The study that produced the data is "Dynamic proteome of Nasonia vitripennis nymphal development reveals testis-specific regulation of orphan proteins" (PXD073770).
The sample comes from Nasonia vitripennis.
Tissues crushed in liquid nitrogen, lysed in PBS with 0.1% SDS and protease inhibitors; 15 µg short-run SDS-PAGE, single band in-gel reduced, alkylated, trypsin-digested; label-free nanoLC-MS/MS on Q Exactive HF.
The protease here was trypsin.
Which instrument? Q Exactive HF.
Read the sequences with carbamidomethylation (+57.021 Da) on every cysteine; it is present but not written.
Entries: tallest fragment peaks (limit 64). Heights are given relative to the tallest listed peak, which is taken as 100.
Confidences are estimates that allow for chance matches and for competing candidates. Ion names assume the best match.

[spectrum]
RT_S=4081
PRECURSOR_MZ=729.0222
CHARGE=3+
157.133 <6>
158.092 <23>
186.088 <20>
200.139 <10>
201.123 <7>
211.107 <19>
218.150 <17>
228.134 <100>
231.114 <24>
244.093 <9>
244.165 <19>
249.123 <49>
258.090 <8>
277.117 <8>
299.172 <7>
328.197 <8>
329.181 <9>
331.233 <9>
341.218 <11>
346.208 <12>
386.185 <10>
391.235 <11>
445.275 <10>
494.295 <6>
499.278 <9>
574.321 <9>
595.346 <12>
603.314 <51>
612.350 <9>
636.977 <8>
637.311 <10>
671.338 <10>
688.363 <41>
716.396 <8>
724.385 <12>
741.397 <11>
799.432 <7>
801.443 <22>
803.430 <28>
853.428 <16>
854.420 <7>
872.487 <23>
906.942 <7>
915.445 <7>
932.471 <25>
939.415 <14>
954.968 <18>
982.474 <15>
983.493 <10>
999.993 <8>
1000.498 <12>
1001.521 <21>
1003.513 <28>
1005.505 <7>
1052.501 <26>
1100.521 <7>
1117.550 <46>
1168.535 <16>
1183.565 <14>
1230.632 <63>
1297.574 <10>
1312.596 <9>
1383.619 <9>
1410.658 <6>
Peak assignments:
| m/z | ion |
|---|---|
| 218.150 | y2 +AK |
| 331.233 | y3 +L |
| 494.295 | y4 +Y |
| 595.346 | y5 +T |
| 724.385 | y6 +E |
| 853.428 | y7 +E |
| 982.474 | y8 +E |
| 1168.535 | y10 +GE |
| 1297.574 | y11 +E |
| 1410.658 | y12 +L |
| 954.968 | y16++ |
| 636.977 | y16+++ |
| 277.117 | b2 +EF |
| 200.139 | y2-H2O |
| 201.123 | y2-NH3 |
| 249.123 | a2 |
| 637.311 | y16+++ isotope |
Interpretation: EFPCKLLEGEEEETYLAK (90%)
Elemental formula: C97H149N21O34S; Precursor mass error: +6.9 ppm; Protein: La protein homolog (100121050, A0A7M7IYU5); Position in protein: 354-371; Residues the ladder does not order: E1-F2, P3-L6, G9-E10, A17-K18
Another precursor seems to contribute: NATAVTHEDLMEAINEVQAK (3+, m/z 728.69): b2 186.088, y3 346.208, y4 445.275, y5 574.321, y6 688.363, y7 801.443, y8 872.487, b9 939.415, y9 1001.521, b10 1052.501, b13 1383.619